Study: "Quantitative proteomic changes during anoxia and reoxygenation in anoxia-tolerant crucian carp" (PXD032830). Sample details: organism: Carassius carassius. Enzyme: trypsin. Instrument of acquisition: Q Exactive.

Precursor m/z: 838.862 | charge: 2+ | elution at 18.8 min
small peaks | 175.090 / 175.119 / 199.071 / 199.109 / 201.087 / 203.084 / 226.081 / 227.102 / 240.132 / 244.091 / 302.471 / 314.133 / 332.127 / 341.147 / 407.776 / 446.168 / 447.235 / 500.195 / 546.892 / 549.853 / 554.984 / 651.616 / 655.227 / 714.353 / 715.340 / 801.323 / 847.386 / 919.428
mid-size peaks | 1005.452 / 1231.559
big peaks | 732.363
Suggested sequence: MAENPESADPSTTGNR
ID confidence: high, 99%
Bond coverage: 8 of 15
Peaks accounted for:
| m/z | ion |
|---|---|
| 175.090 | a2 |
| 175.119 | y1 |
| 199.109 | internal PE-CO |
| 201.087 | internal AE |
| 203.084 | b2 |
| 226.081 | internal EN-H2O |
| 227.102 | internal PE |
| 244.091 | internal EN |
| 314.133 | internal PES |
| 332.127 | b3 |
| 341.147 | internal ENP |
| 446.168 | b4 |
| 447.235 | y4 |
| 500.195 | internal PESAD |
| 655.227 | b6-NH3 |
| 714.353 | y7-H2O |
| 715.340 | y7-NH3 |
| 732.363 | y7 |
| 847.386 | y8 |
| 1005.452 | y10 |
| 1231.559 | y12 |